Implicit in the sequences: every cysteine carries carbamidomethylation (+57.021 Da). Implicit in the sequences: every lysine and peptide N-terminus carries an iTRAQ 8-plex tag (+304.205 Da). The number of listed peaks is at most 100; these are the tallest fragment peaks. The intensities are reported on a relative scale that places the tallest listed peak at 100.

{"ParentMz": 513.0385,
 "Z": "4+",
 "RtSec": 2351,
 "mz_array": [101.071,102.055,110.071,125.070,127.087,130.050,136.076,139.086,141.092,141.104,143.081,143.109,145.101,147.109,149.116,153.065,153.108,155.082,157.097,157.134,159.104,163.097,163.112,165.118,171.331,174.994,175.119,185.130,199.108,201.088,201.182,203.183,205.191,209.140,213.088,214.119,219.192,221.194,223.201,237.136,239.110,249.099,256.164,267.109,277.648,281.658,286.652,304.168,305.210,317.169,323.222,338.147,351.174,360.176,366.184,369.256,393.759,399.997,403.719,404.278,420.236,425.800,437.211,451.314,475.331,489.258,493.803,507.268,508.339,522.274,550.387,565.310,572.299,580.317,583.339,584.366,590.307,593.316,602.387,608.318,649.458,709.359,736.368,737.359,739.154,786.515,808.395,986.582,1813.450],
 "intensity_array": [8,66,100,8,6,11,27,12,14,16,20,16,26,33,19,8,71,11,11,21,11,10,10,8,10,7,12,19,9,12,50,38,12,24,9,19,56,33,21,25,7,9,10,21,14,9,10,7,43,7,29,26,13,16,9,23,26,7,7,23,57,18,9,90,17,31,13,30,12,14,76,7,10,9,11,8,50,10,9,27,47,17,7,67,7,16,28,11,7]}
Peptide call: DSTEAAAIAEHVVK
Confidence in the match: 99%
Molecular formula: C75[13C]14H149N23[15N]2O29; Theoretical neutral mass: 2048.1363 Da; Matched intensity: 45%; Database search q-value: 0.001
Explained peaks: 110.071 [imm(H)] | 451.314 [y1] | 550.387 [y2] | 737.359 [b4] | 102.055 [imm(E)] | 420.236 [b1] | 590.307 [b3-H2O] | 649.458 [y3] | 305.210 [whole tag] | 489.258 [b2-H2O] | 507.268 [b2] | 808.395 [b5] | 608.318 [b3] | 393.759 [y4(2+)] | 338.147 [int. AEH] | 214.119 [int. AAA] | 709.359 [a4] | 786.515 [y4] | 493.803 [y6(2+)] | 986.582 [y6] | 256.164 [int. AAI] | 580.317 [a3] | 437.211 [int. AEHV]

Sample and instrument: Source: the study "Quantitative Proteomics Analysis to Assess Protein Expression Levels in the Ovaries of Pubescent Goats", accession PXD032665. The sample was obtained from Capra hircus. Sample conditions: strain: Anhui white goat; material: ovary; itraq mix: prepubertal and pubertal ovaries. Protease: trypsin. These spectra were measured on Q Exactive HF.